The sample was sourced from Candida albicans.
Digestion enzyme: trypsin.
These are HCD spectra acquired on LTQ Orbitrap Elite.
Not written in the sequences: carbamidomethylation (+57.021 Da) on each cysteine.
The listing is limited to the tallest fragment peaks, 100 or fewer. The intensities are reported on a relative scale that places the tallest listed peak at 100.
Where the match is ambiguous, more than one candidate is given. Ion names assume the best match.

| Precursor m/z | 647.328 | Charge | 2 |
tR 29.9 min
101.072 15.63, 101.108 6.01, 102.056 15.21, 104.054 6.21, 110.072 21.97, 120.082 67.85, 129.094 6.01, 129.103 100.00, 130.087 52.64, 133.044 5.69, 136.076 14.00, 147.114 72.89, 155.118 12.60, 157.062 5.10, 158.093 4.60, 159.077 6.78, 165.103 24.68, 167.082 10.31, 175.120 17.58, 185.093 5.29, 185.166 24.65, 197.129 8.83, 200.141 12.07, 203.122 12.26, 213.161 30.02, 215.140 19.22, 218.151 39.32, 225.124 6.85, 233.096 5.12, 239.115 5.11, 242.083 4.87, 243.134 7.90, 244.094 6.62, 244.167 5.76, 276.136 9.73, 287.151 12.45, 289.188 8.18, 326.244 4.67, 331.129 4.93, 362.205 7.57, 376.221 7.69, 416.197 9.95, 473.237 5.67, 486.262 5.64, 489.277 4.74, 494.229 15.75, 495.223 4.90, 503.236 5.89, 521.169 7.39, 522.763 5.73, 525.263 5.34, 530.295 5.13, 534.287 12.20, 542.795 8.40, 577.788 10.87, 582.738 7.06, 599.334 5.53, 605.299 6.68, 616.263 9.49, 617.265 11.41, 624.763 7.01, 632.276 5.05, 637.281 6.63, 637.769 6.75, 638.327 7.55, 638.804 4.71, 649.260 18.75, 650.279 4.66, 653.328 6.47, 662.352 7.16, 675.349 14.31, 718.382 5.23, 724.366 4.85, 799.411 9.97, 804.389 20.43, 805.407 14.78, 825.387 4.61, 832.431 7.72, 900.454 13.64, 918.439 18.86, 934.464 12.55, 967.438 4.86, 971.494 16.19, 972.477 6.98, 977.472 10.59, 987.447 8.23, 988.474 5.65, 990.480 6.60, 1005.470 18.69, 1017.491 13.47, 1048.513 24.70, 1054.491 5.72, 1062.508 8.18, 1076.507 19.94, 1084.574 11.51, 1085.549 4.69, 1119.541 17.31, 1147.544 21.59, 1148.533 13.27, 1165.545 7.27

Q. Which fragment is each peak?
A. y(1) +K at 147.114, y(2) +A at 218.151, y(3) +A at 289.188, y(4) +S at 376.221, y(9) at 990.480, b(5) at 675.349, b(6) +E at 804.389, b(7) +N at 918.439, b(8) +S at 1005.470, b(8)²⁺ at 503.236, b(9) +A at 1076.507, b(10) +A at 1147.544, y(1)-H2O at 129.103, y(1)-NH3 at 130.087, y(2)-H2O at 200.141, y(5)-NH3 at 473.237, y(9)-H2O at 972.477, b(2)-NH3 at 287.151, b(3)-NH3 at 416.197, b(8)-H2O²⁺ at 494.229, a(8) at 977.472, a(9) at 1048.513, prec-H2O²⁺ at 638.327, internal ENS at 331.129, imm K at 101.108, imm E at 102.056, imm F at 120.082

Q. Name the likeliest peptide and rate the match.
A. FREIEENSAAK (0.99)